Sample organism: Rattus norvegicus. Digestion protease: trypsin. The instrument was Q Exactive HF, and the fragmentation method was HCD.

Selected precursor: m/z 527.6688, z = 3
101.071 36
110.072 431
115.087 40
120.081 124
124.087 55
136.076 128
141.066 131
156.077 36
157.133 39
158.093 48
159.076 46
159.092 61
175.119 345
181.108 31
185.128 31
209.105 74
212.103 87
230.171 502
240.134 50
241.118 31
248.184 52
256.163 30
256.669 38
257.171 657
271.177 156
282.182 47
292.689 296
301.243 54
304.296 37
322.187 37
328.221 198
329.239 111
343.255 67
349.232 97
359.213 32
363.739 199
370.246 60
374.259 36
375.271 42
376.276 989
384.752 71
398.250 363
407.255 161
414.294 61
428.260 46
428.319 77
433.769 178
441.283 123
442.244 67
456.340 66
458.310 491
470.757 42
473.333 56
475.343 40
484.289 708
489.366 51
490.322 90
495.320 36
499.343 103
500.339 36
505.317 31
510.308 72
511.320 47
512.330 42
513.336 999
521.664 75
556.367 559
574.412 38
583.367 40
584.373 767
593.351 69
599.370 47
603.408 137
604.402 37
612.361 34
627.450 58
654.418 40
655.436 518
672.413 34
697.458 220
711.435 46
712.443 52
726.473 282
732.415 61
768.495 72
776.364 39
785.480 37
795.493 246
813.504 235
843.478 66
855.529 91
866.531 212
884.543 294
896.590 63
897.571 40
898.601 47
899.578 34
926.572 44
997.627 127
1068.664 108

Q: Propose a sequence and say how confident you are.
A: [TMT6plex]-VVAGVASALAHK[TMT6plex]
Conf.: 99%

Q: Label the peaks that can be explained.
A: imm(H) at 110.072; internal AS-H2O at 141.066; internal AL-CO at 157.133; internal AS at 159.076; internal AH-CO at 181.108; internal AL at 185.128; internal AH at 209.105; tag ion at 230.171; y2++ at 257.171; y3++ at 292.689; a1 at 301.243; internal LAH at 322.187; b1 at 329.239; y4++ at 349.232; y1 at 376.276; y5++ at 384.752; b3 at 499.343; y2 at 513.336; parent-H2O+++ at 521.664; b4 at 556.367; y3 at 584.373; b5 at 655.436; y4 at 697.458; b6 at 726.473; y5 at 768.495; b7-H2O at 795.493; b7 at 813.504; y6 at 855.529; b8-H2O at 866.531; b8 at 884.543; y7 at 926.572; b9 at 997.627; b10 at 1068.664